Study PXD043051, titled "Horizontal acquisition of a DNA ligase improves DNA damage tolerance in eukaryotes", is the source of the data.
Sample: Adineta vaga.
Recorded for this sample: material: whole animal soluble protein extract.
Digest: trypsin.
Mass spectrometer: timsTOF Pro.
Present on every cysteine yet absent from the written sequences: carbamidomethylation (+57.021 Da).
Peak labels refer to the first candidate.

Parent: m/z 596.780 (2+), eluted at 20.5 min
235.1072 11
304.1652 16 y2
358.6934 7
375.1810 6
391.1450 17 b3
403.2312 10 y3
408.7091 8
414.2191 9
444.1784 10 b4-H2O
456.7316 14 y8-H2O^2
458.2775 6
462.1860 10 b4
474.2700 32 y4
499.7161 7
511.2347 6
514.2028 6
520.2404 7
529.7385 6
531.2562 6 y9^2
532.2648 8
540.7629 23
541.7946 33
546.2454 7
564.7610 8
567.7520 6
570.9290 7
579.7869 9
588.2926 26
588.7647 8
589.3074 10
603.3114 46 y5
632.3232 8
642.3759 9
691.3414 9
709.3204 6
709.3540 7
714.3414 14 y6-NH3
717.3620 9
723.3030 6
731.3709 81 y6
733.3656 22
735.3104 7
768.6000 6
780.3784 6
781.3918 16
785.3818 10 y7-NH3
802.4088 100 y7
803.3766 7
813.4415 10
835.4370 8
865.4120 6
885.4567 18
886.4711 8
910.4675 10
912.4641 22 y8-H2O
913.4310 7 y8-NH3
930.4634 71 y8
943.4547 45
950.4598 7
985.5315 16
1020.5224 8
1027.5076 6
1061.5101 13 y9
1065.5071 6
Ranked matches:
  MMQAQEAVER - 99%
Mods: none
Elemental formula: C47H81N15O17S2
Calculated mass: 1191.5376 Da
Matched intensity: 49%
Neutral mass: 1191.545 Da